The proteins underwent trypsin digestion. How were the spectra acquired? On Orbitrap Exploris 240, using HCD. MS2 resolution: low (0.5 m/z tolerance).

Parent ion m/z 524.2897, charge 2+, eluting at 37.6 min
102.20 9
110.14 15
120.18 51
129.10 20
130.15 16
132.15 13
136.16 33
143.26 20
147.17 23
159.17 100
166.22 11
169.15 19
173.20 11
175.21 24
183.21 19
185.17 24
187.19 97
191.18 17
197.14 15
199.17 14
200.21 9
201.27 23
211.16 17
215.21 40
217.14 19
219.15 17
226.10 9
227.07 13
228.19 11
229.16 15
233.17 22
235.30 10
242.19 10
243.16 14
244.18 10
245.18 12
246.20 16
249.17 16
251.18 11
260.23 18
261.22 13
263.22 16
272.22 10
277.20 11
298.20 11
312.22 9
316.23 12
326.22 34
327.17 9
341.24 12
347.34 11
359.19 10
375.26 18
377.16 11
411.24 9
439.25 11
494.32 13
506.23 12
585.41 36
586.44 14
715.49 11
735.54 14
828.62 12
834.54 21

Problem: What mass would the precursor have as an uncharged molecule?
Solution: Neutral mass: 1046.565 Da; formula: (m/z − 1.00728) × 2.

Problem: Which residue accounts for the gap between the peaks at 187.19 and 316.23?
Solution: The residue mass of glutamate (E) is 129.04, which matches the gap of 129.04.

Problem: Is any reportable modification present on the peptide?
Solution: The answer is no.

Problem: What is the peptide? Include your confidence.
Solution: SVEFPIDLK, 99%

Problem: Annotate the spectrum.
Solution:
ion	m/z
a2	159.17
b2	187.19
imm F	120.18
y5	585.41
y1	147.17
y1-H2O	129.10
b2-H2O	169.15
y2	260.23
y3	375.26
y5 isotope	586.44
y2-NH3	243.16
b3	316.23
b3-H2O	298.20
y6-NH3	715.49
y2-H2O	242.19

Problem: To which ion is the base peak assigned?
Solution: The m/z 159.17 peak is a2, meaning the first 2 residues (SV), charge 1+, minus CO.